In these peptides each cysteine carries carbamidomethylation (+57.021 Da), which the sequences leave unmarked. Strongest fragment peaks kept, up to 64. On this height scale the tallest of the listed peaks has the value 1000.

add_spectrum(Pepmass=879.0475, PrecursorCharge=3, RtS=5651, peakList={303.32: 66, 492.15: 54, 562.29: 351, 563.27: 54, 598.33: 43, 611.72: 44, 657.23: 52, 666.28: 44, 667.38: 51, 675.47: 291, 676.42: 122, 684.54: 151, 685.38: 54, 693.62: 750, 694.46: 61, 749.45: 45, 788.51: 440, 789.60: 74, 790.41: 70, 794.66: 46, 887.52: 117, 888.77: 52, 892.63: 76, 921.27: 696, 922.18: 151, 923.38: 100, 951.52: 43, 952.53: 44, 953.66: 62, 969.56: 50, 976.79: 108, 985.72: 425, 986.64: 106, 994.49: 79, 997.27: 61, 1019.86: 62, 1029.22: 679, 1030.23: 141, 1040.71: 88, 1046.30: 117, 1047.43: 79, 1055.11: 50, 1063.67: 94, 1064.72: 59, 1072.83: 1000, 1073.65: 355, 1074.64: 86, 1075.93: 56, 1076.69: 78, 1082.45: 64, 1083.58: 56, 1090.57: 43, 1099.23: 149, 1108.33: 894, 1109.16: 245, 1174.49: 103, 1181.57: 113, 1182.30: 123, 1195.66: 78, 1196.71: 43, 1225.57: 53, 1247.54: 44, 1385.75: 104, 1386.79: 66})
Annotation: 492.15 is b5, 657.23 is y6, 666.28 is b7, 788.51 is y22+++, 892.63 is y16++, 921.27 is y17++ or b18++, 976.79 is y18-H2O++ or y18-NH3++, 985.72 is y18++, 994.49 is y9, 1029.22 is y19++, 1063.67 is y20-H2O++, 1072.83 is y20++, 1099.23 is y21-H2O++, 1108.33 is y21++, 1181.57 is y22++
Peptide: AAMM[+15.9949]ASSEGGM[+15.9949]DIEEVAEHNPDAIK
Certainty: 70%
Not ruled out: AAM[+15.9949]MASSEGGM[+15.9949]DIEEVAEHNPDAIK - 25%
The peaks do not settle the modification site.
Organism: Bdellovibrio bacteriovorus
Observed mass: 2634.121 Da

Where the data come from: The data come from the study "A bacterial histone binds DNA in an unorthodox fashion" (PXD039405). Sample conditions: organism: Bdellovibrio bacteriovorus; material: cells; extract: sucrose gradient top fraction (soluble cytosolic proteins); method: LTQ Orbitrap Velos, CID, 120 min stepped gradient. Digestion of the proteins employed trypsin. The fragmentation method was CID. Fragments were measured at unit resolution, so match them within 0.5 m/z.